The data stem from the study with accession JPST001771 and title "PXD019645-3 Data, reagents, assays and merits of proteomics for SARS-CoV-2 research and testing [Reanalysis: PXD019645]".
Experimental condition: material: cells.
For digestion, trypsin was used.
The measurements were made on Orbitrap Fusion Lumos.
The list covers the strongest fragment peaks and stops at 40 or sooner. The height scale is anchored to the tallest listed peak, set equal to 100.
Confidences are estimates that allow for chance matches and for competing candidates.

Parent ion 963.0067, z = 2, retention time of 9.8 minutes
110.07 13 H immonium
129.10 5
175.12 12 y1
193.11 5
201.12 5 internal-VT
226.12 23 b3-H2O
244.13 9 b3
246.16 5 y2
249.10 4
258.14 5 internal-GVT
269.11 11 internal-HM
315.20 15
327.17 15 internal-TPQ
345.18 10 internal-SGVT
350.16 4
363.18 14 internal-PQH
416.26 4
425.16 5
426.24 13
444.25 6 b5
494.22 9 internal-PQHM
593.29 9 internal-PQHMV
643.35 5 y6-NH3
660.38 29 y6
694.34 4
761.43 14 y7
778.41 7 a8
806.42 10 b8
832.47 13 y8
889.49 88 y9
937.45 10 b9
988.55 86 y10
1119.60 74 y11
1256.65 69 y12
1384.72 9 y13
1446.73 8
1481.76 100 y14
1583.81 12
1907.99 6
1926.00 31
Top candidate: VSGVTPQHMVGATPFAVAR (fairly high) / VSGTVPQHMVGATPFAVAR (very low)
The order of two neighbouring residues is in doubt.
Molecular formula: C85H137N25O24S
Calculated mass: 1923.9989 Da
Error: -0.0 ppm
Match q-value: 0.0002
Precursor neutral mass: 1923.999 Da
Order taken from the database: V1-G3, V4-T5, P14-V17